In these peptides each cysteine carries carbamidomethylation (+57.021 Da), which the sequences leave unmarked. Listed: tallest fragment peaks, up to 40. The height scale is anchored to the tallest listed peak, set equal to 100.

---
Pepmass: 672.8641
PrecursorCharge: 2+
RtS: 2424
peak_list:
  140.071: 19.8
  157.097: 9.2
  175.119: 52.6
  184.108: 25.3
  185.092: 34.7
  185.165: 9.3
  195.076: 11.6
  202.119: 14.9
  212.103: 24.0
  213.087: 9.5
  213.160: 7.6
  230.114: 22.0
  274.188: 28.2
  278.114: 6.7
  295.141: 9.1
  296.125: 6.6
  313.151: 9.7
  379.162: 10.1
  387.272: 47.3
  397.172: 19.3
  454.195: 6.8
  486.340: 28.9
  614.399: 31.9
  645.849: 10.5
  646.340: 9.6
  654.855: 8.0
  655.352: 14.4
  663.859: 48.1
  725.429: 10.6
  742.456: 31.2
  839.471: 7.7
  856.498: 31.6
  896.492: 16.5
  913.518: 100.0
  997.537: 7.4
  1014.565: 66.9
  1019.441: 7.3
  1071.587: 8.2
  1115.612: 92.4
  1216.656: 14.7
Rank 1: QTTTGNQQVLVR
Posterior probability: 0.99
Runners-up: none found
Modifications: none
Formula: C55H97N19O20
Monoisotopic mass: 1343.7157 Da
Precursor mass error: -1.5 ppm
Taxon: Homo sapiens
Specificity: one end was not made by the enzyme
Order not fixed by the main ion series: none
Peak labels:
y_8 913.518
y_10 1115.612
y_9 1014.565
y_1 175.119
precursor-H2O++ 663.859
y_3 387.272
y_5 614.399
y_7 856.498
y_6 742.456
y_4 486.340
y_2 274.188
b_2-H2O 212.103
b_2 230.114
y_8-NH3 896.492
a_2 202.119
y_11 1216.656
y_6-NH3 725.429
b_3-H2O 313.151
b_2-NH3 213.087
VL-CO internal 185.165
y_7-NH3 839.471
VL internal 213.160
y_9-NH3 997.537

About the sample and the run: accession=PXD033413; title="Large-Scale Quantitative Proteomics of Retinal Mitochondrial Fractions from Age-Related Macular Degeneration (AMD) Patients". This sample is of Homo sapiens origin. Recorded for this sample: material: retinal pigment epithelium, organelle-enriched fraction; clinical group: no AMD (Minnesota Grading System stage 1). Proteins were digested with trypsin. These spectra were measured on Orbitrap Fusion Lumos.